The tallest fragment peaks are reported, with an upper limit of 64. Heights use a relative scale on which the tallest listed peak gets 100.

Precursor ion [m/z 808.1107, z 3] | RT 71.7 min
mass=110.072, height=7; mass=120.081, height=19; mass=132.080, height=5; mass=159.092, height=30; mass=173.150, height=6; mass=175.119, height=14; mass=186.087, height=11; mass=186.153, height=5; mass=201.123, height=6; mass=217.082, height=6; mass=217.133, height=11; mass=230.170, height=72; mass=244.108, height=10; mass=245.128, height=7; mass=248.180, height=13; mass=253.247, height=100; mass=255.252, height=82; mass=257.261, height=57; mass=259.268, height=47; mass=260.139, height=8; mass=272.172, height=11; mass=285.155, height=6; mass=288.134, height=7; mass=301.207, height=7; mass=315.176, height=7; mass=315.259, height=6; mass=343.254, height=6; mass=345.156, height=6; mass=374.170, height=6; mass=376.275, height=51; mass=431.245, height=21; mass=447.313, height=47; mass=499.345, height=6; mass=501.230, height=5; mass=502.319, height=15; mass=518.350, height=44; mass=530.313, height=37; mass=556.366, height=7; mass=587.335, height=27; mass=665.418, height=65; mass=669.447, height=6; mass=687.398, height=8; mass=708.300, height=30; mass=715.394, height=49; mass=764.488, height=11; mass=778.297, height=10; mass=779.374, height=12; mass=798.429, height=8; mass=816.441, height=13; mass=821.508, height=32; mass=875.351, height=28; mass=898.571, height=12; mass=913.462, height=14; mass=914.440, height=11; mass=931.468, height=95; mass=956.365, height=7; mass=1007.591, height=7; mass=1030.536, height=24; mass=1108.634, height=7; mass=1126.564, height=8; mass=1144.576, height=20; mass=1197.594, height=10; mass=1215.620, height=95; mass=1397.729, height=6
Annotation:
376.275 y1
447.313 y2
518.350 y3
665.418 y4
764.488 y5
821.508 y6
1007.591 y7
1108.634 y8
431.245 b2
530.313 b3
587.335 b4
715.394 b5
816.441 b6
931.468 b7
1030.536 b8
1144.576 b9
1215.620 b10
798.429 b6-H2O
913.462 b7-H2O
914.440 b7-NH3
1126.564 b9-H2O
1397.729 b12-H2O
502.319 a3
687.398 a5
186.087 internal GQ
201.123 internal VT
217.082 internal TD
244.108 internal WG
260.139 internal TW-CO
285.155 internal VGQ
288.134 internal TW
345.156 internal TWG
120.081 immonium F
159.092 immonium W
230.170 cleaved tag
Best hit: [+229.1629]-SNVGQTDVNAVTWGVFAAK[+229.1629] 99%
Elemental formula: C103[13C]8H174N26[15N]2O32
Calculated monoisotopic mass: 2421.3058 Da
Mass error: +1.8 ppm
Intensity explained: 63%
Cleavages seen: 17 of 18
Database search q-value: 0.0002
Protein match: Methylenetetrahydrofolate reductase (KIW84_063214, A0A9D5A4J3)
Residues: 506-524
Observed mass: 2421.310 Da
Order not fixed by the main ion series: S1-N2

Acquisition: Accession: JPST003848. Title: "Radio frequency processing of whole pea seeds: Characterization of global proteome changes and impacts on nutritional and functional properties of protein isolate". This one is from Lathyrus oleraceus subsp. oleraceus. Sample details: material: seed protein isolate. Digested with trypsin. Instrument used: Q Exactive.